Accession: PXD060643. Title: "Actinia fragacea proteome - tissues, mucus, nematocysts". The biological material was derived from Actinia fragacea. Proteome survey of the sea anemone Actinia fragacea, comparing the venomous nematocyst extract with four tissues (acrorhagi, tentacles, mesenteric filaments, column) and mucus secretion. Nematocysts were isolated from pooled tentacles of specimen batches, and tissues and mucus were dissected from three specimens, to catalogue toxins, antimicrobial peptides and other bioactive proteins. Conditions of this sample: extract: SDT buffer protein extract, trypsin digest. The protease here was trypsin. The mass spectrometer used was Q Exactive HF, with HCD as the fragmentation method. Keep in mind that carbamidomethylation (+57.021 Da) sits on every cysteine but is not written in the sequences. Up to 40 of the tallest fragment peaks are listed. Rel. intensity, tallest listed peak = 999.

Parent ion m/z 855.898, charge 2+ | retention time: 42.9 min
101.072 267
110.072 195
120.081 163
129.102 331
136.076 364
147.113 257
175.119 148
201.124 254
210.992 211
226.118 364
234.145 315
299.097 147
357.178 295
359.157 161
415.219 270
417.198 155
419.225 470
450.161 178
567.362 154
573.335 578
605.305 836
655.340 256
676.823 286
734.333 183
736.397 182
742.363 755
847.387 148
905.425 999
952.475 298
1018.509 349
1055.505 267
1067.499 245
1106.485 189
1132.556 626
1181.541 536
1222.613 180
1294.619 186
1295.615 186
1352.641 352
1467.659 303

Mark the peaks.
147.113,y1 +K
234.145,y2 +S
419.225,y4 +GQ
605.305,y5 +W
742.363,y6 +H
905.425,y7 +Y
1018.509,y8 +I
1132.556,y9 +N
1295.615,y10 +Y
1352.641,y11 +G
676.823,y11^2
1467.659,y12 +D
734.333,y12^2
359.157,b4
1106.485,b10
129.102,y1-H2O
226.118,b3-H2O
847.387,p-NH3^2
450.161,int. DGYN
101.072,imm Q
110.072,imm H
136.076,imm Y

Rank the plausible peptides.
1) GSVDGYNIYHWGQSK: 0.99

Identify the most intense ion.
What appears at m/z 905.425 is y7, namely the last 7 residues (YHWGQSK), charge 1+.